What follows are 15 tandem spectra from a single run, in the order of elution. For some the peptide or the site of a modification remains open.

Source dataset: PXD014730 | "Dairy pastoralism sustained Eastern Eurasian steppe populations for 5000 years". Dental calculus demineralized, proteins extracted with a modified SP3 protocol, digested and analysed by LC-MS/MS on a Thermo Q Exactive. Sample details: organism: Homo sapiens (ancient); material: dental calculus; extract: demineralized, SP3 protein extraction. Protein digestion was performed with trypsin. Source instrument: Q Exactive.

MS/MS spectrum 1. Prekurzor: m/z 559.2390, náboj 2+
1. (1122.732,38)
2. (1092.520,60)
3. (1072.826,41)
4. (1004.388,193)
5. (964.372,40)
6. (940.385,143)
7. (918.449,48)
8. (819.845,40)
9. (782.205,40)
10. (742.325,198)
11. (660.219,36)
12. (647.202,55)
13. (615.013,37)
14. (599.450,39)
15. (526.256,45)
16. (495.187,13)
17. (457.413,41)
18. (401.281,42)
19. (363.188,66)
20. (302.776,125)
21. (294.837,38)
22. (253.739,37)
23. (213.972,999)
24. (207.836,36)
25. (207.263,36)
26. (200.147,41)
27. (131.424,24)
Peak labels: y3 = 363.188, y4 = 526.256, y6 = 742.325, y8 = 1004.388, y8-64 = 940.385
Best match: IDM(ox)SEYSEK
Certainty: tentative
Could also be: LDM(ox)SEYSEK (tentative)
Neutral mass: 1116.463 Da

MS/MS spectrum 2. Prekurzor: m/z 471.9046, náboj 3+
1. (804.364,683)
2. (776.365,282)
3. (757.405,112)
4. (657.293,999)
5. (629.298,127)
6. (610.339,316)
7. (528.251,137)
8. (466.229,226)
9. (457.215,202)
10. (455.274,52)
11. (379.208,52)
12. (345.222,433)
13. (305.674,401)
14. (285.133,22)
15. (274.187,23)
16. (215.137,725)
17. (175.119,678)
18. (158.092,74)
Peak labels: y1 = 175.119, y2 = 274.187, y3 = 345.222, y5 = 610.339, y5(2+) = 305.674, y6 = 757.405, y6(2+) = 379.208, b4 = 457.215, b5 = 528.251, b6 = 657.293, b7 = 804.364, y1-17 = 158.092, y4-18 = 455.274, a6 = 629.298, a7 = 776.365, precursor-17(3+) = 466.229, int FH = 285.133
Best match: NRGEAEFHQAVR
Certainty: confident
Calculated mass: 1412.6909 Da
Mass error: +0.7 ppm
Explained intensity: 87%
Neutral mass: 1412.692 Da
Residues whose order the peaks leave open: N1-E4, H8-Q9

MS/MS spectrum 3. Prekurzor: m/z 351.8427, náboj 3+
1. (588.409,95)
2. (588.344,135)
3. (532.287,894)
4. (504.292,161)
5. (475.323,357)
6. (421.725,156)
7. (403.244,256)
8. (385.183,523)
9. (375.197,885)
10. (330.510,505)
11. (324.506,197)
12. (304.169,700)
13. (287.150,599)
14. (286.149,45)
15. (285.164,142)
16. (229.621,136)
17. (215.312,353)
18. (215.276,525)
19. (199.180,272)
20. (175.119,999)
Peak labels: y1 = 175.119, y3 = 375.197, b3 = 403.244, b4 = 532.287, y2-18 = 286.149, b2-17 = 287.150, a4 = 504.292, precursor-64(3+) = 330.510
Best match: FRVEM(ox)AER
Certainty: confident
Calculated mass: 1052.5073 Da
Mass error: -1.0 ppm
Explained intensity: 55%
Neutral mass: 1052.506 Da
Residues whose order the peaks leave open: F1-V3, A6-E7

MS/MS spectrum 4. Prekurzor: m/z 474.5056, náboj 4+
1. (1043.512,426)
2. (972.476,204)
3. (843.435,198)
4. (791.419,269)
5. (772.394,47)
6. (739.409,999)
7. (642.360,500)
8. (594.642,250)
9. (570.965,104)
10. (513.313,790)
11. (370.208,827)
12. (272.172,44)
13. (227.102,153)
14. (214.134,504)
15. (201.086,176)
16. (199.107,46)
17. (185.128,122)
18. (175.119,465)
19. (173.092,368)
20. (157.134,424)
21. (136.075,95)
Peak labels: y1 = 175.119, y2 = 272.172, y5 = 513.313, y6 = 642.360, y7 = 739.409, y7(2+) = 370.208, y15(2+) = 791.419, y16(3+) = 570.965, y17(3+) = 594.642, b2 = 185.128, a2 = 157.134, int AT = 173.092, int PE-28 = 199.107, int AE = 201.086, int PE = 227.102
Best match: IAEATAREEGKPEGAIPR
Certainty: fairly confident
Calculated mass: 1893.9908 Da
Mass error: +1.3 ppm
Explained intensity: 79%
Neutral mass: 1893.993 Da
Residues whose order the peaks leave open: A4-K11, G14-I16

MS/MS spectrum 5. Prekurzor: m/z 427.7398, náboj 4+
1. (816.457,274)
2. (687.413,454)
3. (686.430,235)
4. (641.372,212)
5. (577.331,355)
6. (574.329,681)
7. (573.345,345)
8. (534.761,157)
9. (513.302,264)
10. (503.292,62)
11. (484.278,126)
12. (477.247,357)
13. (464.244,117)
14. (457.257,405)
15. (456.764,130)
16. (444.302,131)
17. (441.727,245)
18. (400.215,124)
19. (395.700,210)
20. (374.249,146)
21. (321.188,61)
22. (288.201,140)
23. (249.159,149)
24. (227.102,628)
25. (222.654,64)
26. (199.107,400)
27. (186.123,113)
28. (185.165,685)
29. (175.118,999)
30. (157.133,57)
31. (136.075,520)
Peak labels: y1 = 175.118, y3 = 374.249, y4 = 503.292, y5 = 574.329, y6 = 687.413, y7 = 816.457, y8(2+) = 457.257, b5 = 513.302, y7-17(2+) = 400.215
Best match: LGKVDPNAPEIAEAKR
Certainty: confident
Calculated mass: 1706.9315 Da
Mass error: -0.8 ppm
Explained intensity: 39%
Neutral mass: 1706.930 Da
Residues whose order the peaks leave open: L1-D5, P6-A8, A14-K15

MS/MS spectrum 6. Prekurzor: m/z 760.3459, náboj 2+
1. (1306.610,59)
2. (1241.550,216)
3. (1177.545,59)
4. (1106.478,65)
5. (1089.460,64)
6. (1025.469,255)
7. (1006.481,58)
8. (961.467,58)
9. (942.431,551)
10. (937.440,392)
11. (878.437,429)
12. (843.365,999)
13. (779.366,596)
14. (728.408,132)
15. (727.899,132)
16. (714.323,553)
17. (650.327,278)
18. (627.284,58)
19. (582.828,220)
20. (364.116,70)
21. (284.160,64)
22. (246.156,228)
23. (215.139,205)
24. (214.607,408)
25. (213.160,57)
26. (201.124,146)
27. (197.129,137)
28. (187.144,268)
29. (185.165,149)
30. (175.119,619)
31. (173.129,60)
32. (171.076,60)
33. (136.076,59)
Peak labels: y1 = 175.119, y6 = 714.323, y7 = 843.365, y8 = 942.431, y9 = 1089.460, b2 = 215.139, y6-64 = 650.327, y7-64 = 779.366, y8-64 = 878.437, y9-64 = 1025.469, y11-64 = 1241.550, b2-18 = 197.129, b3-18 = 284.160, a2 = 187.144, int SEM(ox) = 364.116
Best match: LTSEM(ox)VESGM(ox)FTR
Certainty: confident
Calculated mass: 1518.6694 Da
Mass error: +5.1 ppm
Explained intensity: 69%
Neutral mass: 1518.677 Da
Residues whose order the peaks leave open: L1-T2, S3-E4, S8-T12

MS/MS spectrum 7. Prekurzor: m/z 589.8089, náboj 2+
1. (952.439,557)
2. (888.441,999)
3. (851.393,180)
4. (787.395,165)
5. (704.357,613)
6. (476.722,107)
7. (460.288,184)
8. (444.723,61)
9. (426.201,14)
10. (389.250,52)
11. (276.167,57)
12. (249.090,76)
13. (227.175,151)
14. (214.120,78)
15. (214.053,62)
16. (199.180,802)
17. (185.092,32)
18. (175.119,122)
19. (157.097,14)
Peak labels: y1 = 175.119, y2 = 276.167, y3 = 389.250, y4 = 460.288, y6 = 704.357, y7 = 851.393, y7(2+) = 426.201, y8 = 952.439, y8(2+) = 476.722, b2 = 227.175, y7-64 = 787.395, y8-64 = 888.441, y8-64(2+) = 444.723, a2 = 199.180, int TM(ox) = 249.090
Best match: LITM(ox)DEALTR
Certainty: confident
Calculated mass: 1177.6013 Da
Mass error: +1.7 ppm
Explained intensity: 96%
Neutral mass: 1177.603 Da
Residues whose order the peaks leave open: D5-E6

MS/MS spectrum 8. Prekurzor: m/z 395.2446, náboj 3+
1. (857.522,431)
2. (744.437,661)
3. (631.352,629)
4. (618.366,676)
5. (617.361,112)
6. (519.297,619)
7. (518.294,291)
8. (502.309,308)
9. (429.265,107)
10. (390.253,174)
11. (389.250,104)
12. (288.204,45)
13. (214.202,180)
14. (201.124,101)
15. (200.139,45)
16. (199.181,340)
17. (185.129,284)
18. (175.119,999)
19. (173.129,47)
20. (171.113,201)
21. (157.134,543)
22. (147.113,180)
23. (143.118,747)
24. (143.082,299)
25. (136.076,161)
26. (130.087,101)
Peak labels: y1 = 147.113, y4 = 502.309, y5 = 631.352, y6 = 744.437, y7 = 857.522, y7(2+) = 429.265, b2 = 143.082, y1-17 = 130.087
Best match: AAAILLEAQRK
Certainty: confident
Calculated mass: 1182.7085 Da
Mass error: +3.0 ppm
Explained intensity: 32%
Neutral mass: 1182.712 Da
Residues whose order the peaks leave open: A3-I4, A8-R10

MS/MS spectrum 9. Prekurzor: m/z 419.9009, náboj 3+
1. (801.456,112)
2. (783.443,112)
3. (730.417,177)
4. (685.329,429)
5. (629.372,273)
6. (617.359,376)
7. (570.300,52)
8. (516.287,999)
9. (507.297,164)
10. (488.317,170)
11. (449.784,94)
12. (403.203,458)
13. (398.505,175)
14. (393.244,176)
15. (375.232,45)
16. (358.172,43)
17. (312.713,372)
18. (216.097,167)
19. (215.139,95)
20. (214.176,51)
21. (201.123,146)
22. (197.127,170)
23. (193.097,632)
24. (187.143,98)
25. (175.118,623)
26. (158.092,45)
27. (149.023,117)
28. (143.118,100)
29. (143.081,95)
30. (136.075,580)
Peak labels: y1 = 175.118, y3 = 403.203, y4 = 516.287, y5 = 629.372, y6 = 730.417, y7 = 801.456, b2 = 143.081, b5 = 358.172, y1-17 = 158.092, y7-18 = 783.443, int TI-28 = 187.143, int TI-18 = 197.127, int TI = 215.139, int ASG = 216.097
Best match: AASGAVATIINNR
Certainty: confident
Calculated mass: 1256.6837 Da
Mass error: -2.2 ppm
Explained intensity: 49%
Neutral mass: 1256.681 Da
Residues whose order the peaks leave open: S3-A5

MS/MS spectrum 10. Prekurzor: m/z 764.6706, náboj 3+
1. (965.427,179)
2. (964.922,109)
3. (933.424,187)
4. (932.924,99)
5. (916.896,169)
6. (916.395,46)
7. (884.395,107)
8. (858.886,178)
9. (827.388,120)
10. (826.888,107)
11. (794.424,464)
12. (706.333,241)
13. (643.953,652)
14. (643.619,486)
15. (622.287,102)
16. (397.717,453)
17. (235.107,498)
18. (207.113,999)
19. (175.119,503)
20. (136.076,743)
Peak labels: y1 = 175.119, y7 = 794.424, y7(2+) = 397.717, y12(2+) = 706.333, y15(2+) = 858.886, y16(2+) = 916.395, y17(2+) = 964.922, y17(3+) = 643.619, b2 = 235.107, y15-64(2+) = 826.888, y16-64(2+) = 884.395, y17-64(2+) = 932.924, a2 = 207.113, imm. Y = 136.076, y17(3+)+i = 643.953, y15-64(2+)+i = 827.388, y17-64(2+)+i = 933.424, y17(2+)+i = 965.427
Best match: AYEPDGM(ox)TPEEFDSFGATRR
Certainty: fairly confident
Calculated mass: 2290.9801 Da
Mass error: +4.3 ppm
Explained intensity: 96%
Neutral mass: 2290.990 Da
Residues whose order the peaks leave open: A1-Y2, G6-T8, P9-D13, S14-R19

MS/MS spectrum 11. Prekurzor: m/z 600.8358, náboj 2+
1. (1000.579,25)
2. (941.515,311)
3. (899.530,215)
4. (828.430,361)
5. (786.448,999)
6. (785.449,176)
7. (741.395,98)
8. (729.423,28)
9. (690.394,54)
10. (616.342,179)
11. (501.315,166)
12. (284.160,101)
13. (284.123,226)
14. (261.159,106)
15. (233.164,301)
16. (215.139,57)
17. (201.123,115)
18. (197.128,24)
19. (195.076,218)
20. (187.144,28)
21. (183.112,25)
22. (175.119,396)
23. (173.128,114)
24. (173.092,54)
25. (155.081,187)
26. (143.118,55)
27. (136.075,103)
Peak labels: y1 = 175.119, y5 = 501.315, y6 = 616.342, y7 = 729.423, y8 = 786.448, y9 = 899.530, b2 = 173.092, b2-18 = 155.081, b3-18 = 284.123
Best match: ATELGLDIAAAR
Certainty: confident
Calculated mass: 1199.6510 Da
Mass error: +5.0 ppm
Explained intensity: 52%
Neutral mass: 1199.657 Da
Residues whose order the peaks leave open: A1-T2, I8-A11

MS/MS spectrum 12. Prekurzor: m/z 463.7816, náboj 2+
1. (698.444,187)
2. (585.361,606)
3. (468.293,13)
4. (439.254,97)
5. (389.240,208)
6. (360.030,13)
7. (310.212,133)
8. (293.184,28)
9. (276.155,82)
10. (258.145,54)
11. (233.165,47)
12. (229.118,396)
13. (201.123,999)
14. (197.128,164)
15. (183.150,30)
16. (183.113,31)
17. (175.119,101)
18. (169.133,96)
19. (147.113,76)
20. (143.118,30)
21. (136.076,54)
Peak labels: y1 = 147.113, y2 = 276.155, y3 = 389.240, y5 = 585.361, y5(2+) = 293.184, y6 = 698.444, b2 = 229.118, b4 = 439.254, y2-18 = 258.145, a2 = 201.123, int PV-28 = 169.133, int PV = 197.128, int LPV = 310.212
Best match: DLLPVLEK
Certainty: confident
Calculated mass: 925.5484 Da
Mass error: +0.2 ppm
Explained intensity: 91%
Neutral mass: 925.549 Da
Residues whose order the peaks leave open: D1-L2

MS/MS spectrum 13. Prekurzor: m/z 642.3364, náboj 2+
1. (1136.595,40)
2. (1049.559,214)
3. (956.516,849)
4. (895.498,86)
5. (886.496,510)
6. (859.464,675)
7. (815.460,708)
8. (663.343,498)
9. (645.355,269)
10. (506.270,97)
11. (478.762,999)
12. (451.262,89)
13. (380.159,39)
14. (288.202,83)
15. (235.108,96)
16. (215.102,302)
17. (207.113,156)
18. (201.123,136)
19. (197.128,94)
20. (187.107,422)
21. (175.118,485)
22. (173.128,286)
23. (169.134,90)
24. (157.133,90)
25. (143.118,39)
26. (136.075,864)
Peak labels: y1 = 175.118, y2 = 288.202, y5 = 645.355, y7 = 815.460, y8 = 886.496, y9 = 1049.559, y10 = 1136.595, b2 = 235.108, b3-18 = 380.159, a2 = 207.113, imm. Y = 136.075
Best match: FSYAGLVEEIR
Certainty: confident
Calculated mass: 1282.6558 Da
Mass error: +1.9 ppm
Explained intensity: 42%
Neutral mass: 1282.658 Da
Residues whose order the peaks leave open: G5-L6, V7-E9

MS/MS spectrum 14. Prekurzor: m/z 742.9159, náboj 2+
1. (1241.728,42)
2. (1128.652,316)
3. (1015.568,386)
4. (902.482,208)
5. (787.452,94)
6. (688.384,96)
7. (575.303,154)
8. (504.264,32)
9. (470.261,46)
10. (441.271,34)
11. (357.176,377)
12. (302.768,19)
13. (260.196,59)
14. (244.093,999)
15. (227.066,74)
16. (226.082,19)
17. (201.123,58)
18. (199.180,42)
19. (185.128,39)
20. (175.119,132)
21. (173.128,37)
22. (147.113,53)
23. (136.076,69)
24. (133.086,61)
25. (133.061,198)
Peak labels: y1 = 147.113, y2 = 260.196, y4 = 504.264, y5 = 575.303, y6 = 688.384, y7 = 787.452, y8 = 902.482, y9 = 1015.568, y10 = 1128.652, y11 = 1241.728, b2 = 244.093, b3 = 357.176, b4 = 470.261, b2-18 = 226.082, b2-17 = 227.066, int LA = 185.128, int ILDV = 441.271
Best match: DQIILDVLAEDLK
Certainty: confident
Calculated mass: 1483.8134 Da
Mass error: +2.6 ppm
Explained intensity: 83%
Neutral mass: 1483.817 Da
Residues whose order the peaks leave open: D1-Q2, E10-D11

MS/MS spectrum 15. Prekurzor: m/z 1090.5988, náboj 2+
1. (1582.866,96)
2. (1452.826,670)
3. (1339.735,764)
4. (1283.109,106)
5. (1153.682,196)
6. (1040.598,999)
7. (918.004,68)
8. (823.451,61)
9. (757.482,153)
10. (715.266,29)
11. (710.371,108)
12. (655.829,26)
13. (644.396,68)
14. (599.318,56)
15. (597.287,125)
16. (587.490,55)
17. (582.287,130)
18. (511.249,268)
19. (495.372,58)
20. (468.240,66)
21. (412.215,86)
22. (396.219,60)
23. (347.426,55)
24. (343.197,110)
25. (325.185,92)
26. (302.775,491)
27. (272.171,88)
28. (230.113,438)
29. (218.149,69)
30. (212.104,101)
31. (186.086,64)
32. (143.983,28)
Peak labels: y2 = 218.149, y6 = 644.396, y7 = 757.482, y10 = 1040.598, y11 = 1153.682, y13 = 1339.735, y14 = 1452.826, b3 = 230.113, b4 = 343.197, b7 = 599.318, b3-18 = 212.104, b4-18 = 325.185, b5-18 = 396.219, b6-17 = 511.249, b7-17 = 582.287, int AN = 186.086, int PADIA = 468.240, int PADIAE = 597.287
Best match: SAALANAELGELPADIAELIAK
Certainty: fairly confident
Calculated mass: 2179.1736 Da
Mass error: +4.3 ppm
Explained intensity: 77%
Neutral mass: 2179.183 Da
Residues whose order the peaks leave open: S1-A3, A5-A7, G10-E11, P13-D15, A17-I20, A21-K22